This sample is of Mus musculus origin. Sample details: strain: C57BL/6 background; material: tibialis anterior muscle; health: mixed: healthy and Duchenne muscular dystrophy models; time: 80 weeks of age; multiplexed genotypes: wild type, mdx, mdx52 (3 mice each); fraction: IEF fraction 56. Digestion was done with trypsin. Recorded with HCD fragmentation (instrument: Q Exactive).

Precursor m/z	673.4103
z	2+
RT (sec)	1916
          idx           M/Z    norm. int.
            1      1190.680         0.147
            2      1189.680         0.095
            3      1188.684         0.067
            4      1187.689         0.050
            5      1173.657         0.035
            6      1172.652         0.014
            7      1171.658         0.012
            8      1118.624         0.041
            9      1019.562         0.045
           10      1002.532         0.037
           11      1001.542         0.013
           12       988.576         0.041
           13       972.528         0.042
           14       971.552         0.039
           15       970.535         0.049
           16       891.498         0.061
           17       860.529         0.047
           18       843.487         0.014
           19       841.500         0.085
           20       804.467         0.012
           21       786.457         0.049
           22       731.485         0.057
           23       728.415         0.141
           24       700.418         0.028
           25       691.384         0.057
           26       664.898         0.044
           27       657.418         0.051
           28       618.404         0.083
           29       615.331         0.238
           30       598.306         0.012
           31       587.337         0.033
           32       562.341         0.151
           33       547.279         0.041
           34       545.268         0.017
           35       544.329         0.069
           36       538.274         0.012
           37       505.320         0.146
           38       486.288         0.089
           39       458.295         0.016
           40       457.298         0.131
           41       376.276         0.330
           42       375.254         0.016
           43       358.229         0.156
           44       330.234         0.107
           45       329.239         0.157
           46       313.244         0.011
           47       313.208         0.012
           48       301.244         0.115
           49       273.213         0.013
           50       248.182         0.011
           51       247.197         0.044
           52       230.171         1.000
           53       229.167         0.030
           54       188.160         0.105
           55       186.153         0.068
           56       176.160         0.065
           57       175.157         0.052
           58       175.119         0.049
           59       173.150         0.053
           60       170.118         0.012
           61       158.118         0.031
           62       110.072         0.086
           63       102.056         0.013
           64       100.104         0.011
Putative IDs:
- (tmt)-QQELIEK(tmt): long shot
- (tmt)-QQEILEK(tmt): long shot
- (tmt)-QQELLEK(tmt): long shot
The I/L forms fit the peaks equally well.
Neutral mass: 1344.806 Da
Annotated peaks for the first candidate: cleaved tag (230.171); y1 (376.276); b3 (615.331); b1 (358.229); y2 (505.320); b4 (728.415); a1 (330.234); b2 (486.288); b5 (841.500); y3 (618.404); y4 (731.485); b6 (970.535); y5 (860.529); precursor-NH3^2 (664.898); a3 (587.337); a4 (700.418); a2 (458.295); imm E (102.056); b3-NH3 (598.306)
Probably mixed in: (tmt)-VQSLEGEK(tmt)/2 at m/z 674.40, with b2 (457.298); b3 (544.329); y3 (562.341); b4 (657.418); y4 (691.384); b5 (786.457); y5 (804.467); y6 (891.498); b7 (972.528); y7 (1019.562)